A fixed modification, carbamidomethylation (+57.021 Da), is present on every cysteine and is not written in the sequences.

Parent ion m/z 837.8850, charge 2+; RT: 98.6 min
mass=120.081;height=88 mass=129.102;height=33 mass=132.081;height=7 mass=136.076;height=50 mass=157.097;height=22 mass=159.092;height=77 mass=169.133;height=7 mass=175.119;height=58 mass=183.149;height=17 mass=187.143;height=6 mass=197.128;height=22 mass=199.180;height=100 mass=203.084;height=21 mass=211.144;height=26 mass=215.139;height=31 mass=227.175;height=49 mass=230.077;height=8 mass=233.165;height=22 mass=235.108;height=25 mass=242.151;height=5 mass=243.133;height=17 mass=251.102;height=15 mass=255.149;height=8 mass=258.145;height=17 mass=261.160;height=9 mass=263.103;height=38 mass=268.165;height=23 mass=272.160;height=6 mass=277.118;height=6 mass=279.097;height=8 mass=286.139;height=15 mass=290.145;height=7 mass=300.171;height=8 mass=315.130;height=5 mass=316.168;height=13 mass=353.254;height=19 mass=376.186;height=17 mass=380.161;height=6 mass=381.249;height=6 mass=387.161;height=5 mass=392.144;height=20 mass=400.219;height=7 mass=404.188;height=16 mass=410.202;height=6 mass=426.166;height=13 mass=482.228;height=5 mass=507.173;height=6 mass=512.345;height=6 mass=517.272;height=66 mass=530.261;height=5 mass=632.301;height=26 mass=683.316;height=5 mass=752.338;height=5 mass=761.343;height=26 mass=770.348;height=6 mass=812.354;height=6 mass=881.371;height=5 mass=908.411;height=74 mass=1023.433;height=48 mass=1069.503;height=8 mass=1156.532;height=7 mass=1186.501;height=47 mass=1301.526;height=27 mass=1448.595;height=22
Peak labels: 120.08 is immonium F, 136.08 is immonium Y, 175.12 is y1, 199.18 is a2, 227.18 is b2, 230.08 is internal ND, 233.17 is internal LF-CO, 235.11 is internal FD-CO, 251.10 is internal DY-CO, 261.16 is internal LF, 263.10 is internal FD, 277.12 is internal FE, 279.10 is internal DY, 290.15 is y2, 376.19 is internal LFD, 387.16 is y3-NH3, 392.14 is internal DFE, 404.19 is y3, 426.17 is internal FDY, 507.17 is internal DFED, 517.27 is y4, 632.30 is y5, 761.34 is y6, 908.41 is y7, 1023.43 is y8, 1186.50 is y9, 1301.53 is y10, 1448.60 is y11
Assignment: LLFDYDFEDLNDR
Match probability: 0.99
Modifications: none
Elemental formula: C76H107N17O26
Calculated mass: 1673.7573 Da
Precursor error: -1.1 ppm
Intensity explained: 65%
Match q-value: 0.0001
Species: Saccharomyces cerevisiae
Neutral mass: 1673.755 Da
Order not fixed by the main ion series: none

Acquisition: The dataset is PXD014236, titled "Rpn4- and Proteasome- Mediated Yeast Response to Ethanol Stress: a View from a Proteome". The sample comes from Saccharomyces cerevisiae. Baker's yeast strains (wild type, RPN4 deletion, and reduced-proteasome PRE1 promoter mutant) were exposed briefly to ethanol. The proteomes were compared to see how the ubiquitin-proteasome system and Rpn4 shape the ethanol stress response. Sample conditions: medium: YPD. The protein sample was treated with trypsin for digestion. The peptides were measured on Q Exactive HF.